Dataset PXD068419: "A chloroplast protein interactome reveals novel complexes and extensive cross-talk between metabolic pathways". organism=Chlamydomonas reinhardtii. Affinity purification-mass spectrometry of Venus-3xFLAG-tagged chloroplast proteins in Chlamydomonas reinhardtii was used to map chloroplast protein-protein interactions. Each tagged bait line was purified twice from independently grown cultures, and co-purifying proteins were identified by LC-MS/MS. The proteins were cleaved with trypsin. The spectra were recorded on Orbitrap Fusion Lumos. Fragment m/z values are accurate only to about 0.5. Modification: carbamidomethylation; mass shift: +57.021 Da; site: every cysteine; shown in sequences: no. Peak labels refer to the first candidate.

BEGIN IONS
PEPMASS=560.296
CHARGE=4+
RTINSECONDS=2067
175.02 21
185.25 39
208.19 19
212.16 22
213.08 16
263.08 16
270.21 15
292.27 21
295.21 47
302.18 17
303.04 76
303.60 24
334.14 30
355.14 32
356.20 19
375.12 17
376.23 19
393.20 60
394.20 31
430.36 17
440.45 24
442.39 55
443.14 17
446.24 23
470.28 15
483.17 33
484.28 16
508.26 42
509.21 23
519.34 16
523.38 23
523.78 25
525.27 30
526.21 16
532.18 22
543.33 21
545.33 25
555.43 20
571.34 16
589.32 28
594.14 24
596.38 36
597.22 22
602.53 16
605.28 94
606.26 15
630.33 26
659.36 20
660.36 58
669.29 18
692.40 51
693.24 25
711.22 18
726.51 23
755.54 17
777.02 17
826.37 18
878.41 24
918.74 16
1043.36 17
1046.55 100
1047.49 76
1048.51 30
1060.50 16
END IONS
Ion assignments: 175.02 -> y1+, 212.16 -> b2-H2O+, 295.21 -> b5++, 376.23 -> y3-NH3+, 393.20 -> y3+, 442.39 -> b4+, 508.26 -> y4+, 523.78 -> y10++ or b10-H2O++, 571.34 -> b5-H2O+, 589.32 -> b5+, 605.28 -> y5+, 606.26 -> y5+ iso1, 660.36 -> b6+, 669.29 -> y12++, 692.40 -> y6+, 693.24 -> y6+ iso1, 878.41 -> y8+, 1046.55 -> y10+, 1047.49 -> y10+ iso1
ID: KTVLM(+15.99)AAGLYKPAADSPDFAR (very high, 99%)
Elemental formula: C100H160N26O30S
Calculated mass: 2237.1514 Da
Intensity explained: 44%
Backbone bonds with an ion: 11 of 20
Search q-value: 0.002
Organism: Chlamydomonas reinhardtii
Measured neutral mass: 2237.155 Da
Order taken from the database: K1-L4, A7-L9, Y10-K11, P12-A13, A14-D15, F19-A20